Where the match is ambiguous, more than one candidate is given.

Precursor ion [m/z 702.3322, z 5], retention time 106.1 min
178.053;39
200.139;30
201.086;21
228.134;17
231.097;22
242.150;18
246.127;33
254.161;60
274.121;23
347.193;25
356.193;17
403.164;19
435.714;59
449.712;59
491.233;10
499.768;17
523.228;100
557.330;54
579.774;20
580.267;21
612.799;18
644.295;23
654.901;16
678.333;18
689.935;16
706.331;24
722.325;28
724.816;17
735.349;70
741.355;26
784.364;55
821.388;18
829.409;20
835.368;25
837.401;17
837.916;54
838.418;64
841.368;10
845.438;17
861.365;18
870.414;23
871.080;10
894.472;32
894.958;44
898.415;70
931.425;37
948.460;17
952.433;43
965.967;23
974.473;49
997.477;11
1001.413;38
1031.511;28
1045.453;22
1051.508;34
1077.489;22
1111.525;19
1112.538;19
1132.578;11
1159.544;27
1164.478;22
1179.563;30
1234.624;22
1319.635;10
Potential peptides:
1. RPHETGGYM[Oxidation]LEC[Carbamidomethyl]LC[Carbamidomethyl]LGNGKGEWTC[Carbamidomethyl]KPIAEK | strong, 90%
Modified residues: oxidation on M9, carbamidomethylation on C12, carbamidomethylation on C14 and carbamidomethylation on C24
Molecular formula: C149H235N43O47S4
Theoretical neutral mass: 3506.6203 Da
Precursor error: +1.2 ppm
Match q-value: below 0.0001
Species: Mus musculus
Residues the ladder does not order: R1-P2, H3-G6, C12-L13, C14-L15, G16-E21, W22-K25, P26-I27, A28-K30
Assigned peaks:
254.161  b2
347.193  y3
403.164  int. LEC[Carbamidomethyl]
449.712  b8++
523.228  b9++
557.330  y5
579.774  b10++
644.295  b11++
678.333  b6
735.349  b7
829.409  y15-NH3++
837.916  y15++
838.418  y15++ isotope
898.415  b8
965.967  y17-NH3++
974.473  y17++
1045.453  b9
1132.578  y9

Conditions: Origin (species): Mus musculus. Digestion was done with trypsin. Note that the instrument was Q Exactive.